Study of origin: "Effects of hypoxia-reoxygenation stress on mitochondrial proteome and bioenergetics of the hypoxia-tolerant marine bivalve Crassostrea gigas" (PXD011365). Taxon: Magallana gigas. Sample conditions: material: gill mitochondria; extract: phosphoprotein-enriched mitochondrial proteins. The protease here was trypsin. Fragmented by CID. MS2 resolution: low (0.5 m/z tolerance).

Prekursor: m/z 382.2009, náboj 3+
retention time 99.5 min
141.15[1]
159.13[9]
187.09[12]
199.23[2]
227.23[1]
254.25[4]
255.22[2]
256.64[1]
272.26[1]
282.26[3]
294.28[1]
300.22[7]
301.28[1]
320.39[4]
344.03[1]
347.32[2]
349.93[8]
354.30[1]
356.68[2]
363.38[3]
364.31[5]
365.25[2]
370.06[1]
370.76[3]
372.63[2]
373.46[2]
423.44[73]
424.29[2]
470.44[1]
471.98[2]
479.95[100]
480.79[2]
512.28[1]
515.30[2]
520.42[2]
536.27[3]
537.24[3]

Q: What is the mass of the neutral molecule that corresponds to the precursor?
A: The calculation (m/z − 1.00728) × 3 returns 1143.581 Da.

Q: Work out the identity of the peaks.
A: 479.95 = y7++ | 423.44 = y6++ | 187.09 = b2+ | 159.13 = immonium W | 349.93 = y5++ | 300.22 = b3+

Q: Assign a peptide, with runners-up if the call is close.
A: DALFWSHLR
Estimated confidence: highly likely, 95%